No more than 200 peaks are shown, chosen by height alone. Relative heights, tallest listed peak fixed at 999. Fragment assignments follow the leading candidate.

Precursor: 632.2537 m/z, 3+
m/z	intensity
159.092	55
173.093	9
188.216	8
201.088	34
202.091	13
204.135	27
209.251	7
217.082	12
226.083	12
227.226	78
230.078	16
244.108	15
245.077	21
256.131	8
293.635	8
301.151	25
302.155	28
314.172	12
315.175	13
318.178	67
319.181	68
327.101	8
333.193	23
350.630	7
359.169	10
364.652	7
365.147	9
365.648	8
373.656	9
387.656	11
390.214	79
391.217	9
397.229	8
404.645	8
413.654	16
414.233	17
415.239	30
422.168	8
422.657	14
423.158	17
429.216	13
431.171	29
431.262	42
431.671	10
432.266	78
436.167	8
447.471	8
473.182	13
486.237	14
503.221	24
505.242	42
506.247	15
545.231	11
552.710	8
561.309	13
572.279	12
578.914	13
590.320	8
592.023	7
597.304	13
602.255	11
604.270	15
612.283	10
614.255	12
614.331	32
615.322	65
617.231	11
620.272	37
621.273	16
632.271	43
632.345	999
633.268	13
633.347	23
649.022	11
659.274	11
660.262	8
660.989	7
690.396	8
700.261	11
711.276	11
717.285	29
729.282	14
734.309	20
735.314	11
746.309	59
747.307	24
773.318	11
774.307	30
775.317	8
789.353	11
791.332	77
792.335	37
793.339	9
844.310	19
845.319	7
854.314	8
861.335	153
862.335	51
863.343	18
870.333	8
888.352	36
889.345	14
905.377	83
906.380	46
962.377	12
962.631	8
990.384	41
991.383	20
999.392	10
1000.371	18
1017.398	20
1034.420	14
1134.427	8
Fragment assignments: y2 +WK (333.193); y3 +G (390.214); y4 +D (505.242); y5 +D (620.272); y6 +N (734.309); y7 +G (791.332); y8 +N (905.377); y9 +E (1034.420); b5 (503.221); b7 +EN (746.309); b7++ (373.656); b8 +D (861.335); b8++ (431.171); b9 +E (990.384); b10++ +N (552.710); y5-H2O (602.255); y6-NH3 (717.285); y7-H2O (773.318); y7-NH3 (774.307); y7-NH3++ (387.656); y8-NH3 (888.352); y9-NH3 (1017.398); b6-H2O (614.255); b7-NH3 (729.282); b7-H2O++ (364.652); b7-NH3++ (365.147); b8-NH3 (844.310); b8-H2O++ (422.168); b8-NH3++ (422.657); a9 (962.377); internal-DE-CO (217.082); internal-ND (230.078); internal-GW (244.108); internal-DE (245.077); internal-SRD (359.169); imm W (159.092); b7-NH3++ M+1 (365.648); y3 M+1 (391.217); b8++ M+1 (431.671); y4 M+1 (506.247); y5 M+1 (621.273); y6 M+1 (735.314); b7 M+1 (747.307); y7-NH3 M+1 (775.317); y7 M+1 (792.335); y7 M+2 (793.339); b8-NH3 M+1 (845.319); b8 M+1 (862.335); b8 M+2 (863.343); y8 M+1 (906.380); b9 M+1 (991.383)
Assignment: SGSRDENDENGNDDGWK
Match confidence: confident, 99%
Modified residues: none | Monoisotopic mass: 1893.7361 Da | Backbone bonds with an ion: 10 of 16 | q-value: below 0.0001 | Protein's organism: Danio rerio

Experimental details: Species of origin: Danio rerio. For digestion, trypsin was used. Fragmentation method: HCD.